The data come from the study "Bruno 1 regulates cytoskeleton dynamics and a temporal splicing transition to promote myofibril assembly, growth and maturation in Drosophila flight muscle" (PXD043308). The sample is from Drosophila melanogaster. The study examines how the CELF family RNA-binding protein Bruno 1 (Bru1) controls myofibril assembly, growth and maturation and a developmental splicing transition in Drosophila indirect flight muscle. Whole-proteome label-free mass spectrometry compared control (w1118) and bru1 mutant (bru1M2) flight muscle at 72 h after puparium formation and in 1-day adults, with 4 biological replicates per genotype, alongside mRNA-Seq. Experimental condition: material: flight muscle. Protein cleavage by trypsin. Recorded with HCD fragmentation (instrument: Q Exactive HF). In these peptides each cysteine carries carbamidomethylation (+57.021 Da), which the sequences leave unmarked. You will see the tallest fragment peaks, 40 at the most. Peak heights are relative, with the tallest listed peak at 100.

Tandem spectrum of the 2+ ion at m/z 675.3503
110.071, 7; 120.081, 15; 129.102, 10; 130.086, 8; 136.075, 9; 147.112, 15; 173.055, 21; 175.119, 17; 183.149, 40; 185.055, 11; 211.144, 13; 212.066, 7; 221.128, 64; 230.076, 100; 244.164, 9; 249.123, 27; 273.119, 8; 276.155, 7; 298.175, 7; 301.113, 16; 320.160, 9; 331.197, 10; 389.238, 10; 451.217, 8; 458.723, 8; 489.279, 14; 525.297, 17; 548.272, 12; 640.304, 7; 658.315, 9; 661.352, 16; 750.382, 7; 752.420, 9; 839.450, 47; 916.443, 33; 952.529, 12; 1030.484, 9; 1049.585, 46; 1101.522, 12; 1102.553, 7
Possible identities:
* DGGAPISSYIIEK (firm, 99%)
PTMs: none | Molecular formula: C60H96N14O21 | Theoretical neutral mass: 1348.6874 Da | Mass error: -1.0 ppm | Share of listed intensity explained: 61% | Backbone bonds with an ion: 9 of 12 | Source protein: Bent, isoform F (bt, D1YSG0) | Organism: Drosophila melanogaster | Measured neutral mass: 1348.686 Da
Ion assignments: 129.102 (y1-H2O+), 130.086 (y1-NH3+), 136.075 (imm(Y)), 147.112 (y1+), 173.055 (b2+), 183.149 (int. PI-CO), 211.144 (int. PI), 212.066 (b3-H2O+), 230.076 (b3+), 273.119 (a4+), 276.155 (y2+), 298.175 (int. PIS), 301.113 (b4+), 389.238 (y3+), 451.217 (int. ISSY), 525.297 (y9++), 548.272 (int. PISSY), 661.352 (int. PISSYI), 752.420 (y6+), 839.450 (y7+), 952.529 (y8+), 1049.585 (y9+)